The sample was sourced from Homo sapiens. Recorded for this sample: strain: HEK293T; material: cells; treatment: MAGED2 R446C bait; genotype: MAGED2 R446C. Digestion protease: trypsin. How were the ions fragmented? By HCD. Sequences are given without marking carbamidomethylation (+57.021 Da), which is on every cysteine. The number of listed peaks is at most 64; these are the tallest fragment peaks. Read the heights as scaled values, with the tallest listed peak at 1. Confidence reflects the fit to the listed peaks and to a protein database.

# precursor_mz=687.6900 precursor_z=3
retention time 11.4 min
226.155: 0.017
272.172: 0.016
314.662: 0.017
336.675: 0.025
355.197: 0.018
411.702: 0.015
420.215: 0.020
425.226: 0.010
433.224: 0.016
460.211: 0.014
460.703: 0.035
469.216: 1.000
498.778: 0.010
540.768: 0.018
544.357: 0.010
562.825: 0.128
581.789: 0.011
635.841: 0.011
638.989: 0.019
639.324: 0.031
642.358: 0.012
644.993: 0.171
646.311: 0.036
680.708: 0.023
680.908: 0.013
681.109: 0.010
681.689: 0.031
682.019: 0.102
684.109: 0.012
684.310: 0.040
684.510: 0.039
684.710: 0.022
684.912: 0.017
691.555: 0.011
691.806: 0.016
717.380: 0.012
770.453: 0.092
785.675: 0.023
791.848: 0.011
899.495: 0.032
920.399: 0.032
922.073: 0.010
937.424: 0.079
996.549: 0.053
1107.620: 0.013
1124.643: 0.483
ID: RRGEEGHDPKEPEQLRK
Probability correct: 0.90
Close rivals: none in contention
Formula: C85H141N31O29
Monoisotopic mass: 2060.0511 Da
Error: -1.4 ppm
Backbone bonds with an ion: 6 of 16
Peaks accounted for: 469.216 [b8^2+] | 1124.643 [y9] | 562.825 [y9^2+] | 682.019 [precursor-NH3^3+] | 770.453 [y6] | 937.424 [b8] | 646.311 [b11^2+] | 460.703 [b8-NH3^2+] | 920.399 [b8-NH3] | 899.495 [y7] | 681.689 [precursor-H2O^3+] | 355.197 [internal-PKE] | 226.155 [internal-PK] | 314.662 [b5^2+] | 411.702 [b7^2+] | 460.211 [b8-H2O^2+] | 1107.620 [y9-NH3] | 717.380 [y12^2+] | 581.789 [b10^2+] | 544.357 [y4]